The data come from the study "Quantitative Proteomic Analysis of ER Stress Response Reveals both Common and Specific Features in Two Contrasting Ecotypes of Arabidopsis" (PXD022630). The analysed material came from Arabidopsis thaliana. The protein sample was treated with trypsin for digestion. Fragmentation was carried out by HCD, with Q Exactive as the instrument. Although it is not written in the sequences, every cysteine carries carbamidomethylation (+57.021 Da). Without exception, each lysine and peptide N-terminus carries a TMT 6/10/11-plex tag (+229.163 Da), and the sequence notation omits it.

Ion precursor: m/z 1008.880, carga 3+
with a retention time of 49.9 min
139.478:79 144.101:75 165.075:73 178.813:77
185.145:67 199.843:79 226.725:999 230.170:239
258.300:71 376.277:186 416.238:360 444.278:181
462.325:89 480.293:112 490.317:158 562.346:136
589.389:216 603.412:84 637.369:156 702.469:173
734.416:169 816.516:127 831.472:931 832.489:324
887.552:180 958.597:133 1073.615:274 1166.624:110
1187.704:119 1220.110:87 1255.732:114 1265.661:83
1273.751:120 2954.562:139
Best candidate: FIVLNAADLSVNDASVSFTPPSSSK
Confidence in the match: secure, 99%
Alternative assignments: n/a
Backbone bonds with an ion: 14 of 24
Neutral mass: 3023.618 Da
Peaks accounted for:
139.478:79[?] 144.101:75[?] 165.075:73[?] 178.813:77[?]
185.145:67[?] 199.843:79[?] 226.725:999[?] 230.170:239[cleaved tag]
258.300:71[?] 376.277:186[y1] 416.238:360[y6(2+)] 444.278:181[?]
462.325:89[a2] 480.293:112[?] 490.317:158[b2] 562.346:136[?]
589.389:216[b3] 603.412:84[?] 637.369:156[y4] 702.469:173[b4]
734.416:169[y5] 816.516:127[b5] 831.472:931[y6] 832.489:324[y6 13C]
887.552:180[b6] 958.597:133[b7] 1073.615:274[b8] 1166.624:110[y9]
1187.704:119[?] 1220.110:87[?] 1255.732:114[b10-H2O] 1265.661:83[y10]
1273.751:120[b10] 2954.562:139[?]